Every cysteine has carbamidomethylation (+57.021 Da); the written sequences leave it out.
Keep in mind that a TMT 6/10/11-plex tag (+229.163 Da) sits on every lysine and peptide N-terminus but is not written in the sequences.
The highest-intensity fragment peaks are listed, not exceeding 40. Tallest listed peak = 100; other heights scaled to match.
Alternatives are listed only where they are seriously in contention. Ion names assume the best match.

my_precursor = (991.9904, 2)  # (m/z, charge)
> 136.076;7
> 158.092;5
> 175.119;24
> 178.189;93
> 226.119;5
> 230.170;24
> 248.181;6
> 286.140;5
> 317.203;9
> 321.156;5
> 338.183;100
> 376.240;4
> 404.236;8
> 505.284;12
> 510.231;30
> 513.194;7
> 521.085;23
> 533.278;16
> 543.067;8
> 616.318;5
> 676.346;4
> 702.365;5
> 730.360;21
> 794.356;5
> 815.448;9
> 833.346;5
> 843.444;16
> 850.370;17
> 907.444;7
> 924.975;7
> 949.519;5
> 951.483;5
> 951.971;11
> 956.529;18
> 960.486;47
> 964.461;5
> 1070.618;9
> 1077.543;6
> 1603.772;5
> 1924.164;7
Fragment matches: y1+ +R (175.119), y2+ +Y (338.183), y4+ +GD (510.231), y7+ +PQD (850.370), b1+ +S (317.203), b2+ +S (404.236), b3+ +E (533.278), b5+ +M(+15.99)N (794.356), b6+ +I (907.444), y1-NH3+ (158.092), y2-NH3+ (321.156), y7-NH3+ (833.346), b4-CH4SO+ (616.318), b5-CH4SO+ (730.360), b6-CH4SO+ (843.444), b7-CH4SO+ (956.529), a2+ (376.240), a3+ (505.284), PQ internal (226.119), PQDGD internal (513.194), Imm-Y (136.076), tag ion (230.170)
First choice: SSEM(+15.99)NILIPQDGDYR
Assignment confidence: very strong
Other candidates: none in contention
Modified residues: oxidation on M4
Calculated mass: 1981.9618 Da
Share of listed intensity explained: 58%
Cleavages seen: 9 of 14
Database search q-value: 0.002
Species: Homo sapiens

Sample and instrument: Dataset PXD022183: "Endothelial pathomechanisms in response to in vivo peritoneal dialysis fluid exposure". Source species: Homo sapiens. The study examines how exposure to conventional glucose-based peritoneal dialysis fluid changes the proteome of peritoneal vascular endothelium. Omental arterioles were micro-dissected from biopsies of children on peritoneal dialysis and of age-matched controls with normal renal function, then compared by TMT multiplexed proteomics; a parallel in vitro endothelial cell model tested dialysis fluid with and without alanyl-glutamine. The protease here was trypsin. Acquisition details: instrument Q Exactive, fragmentation HCD.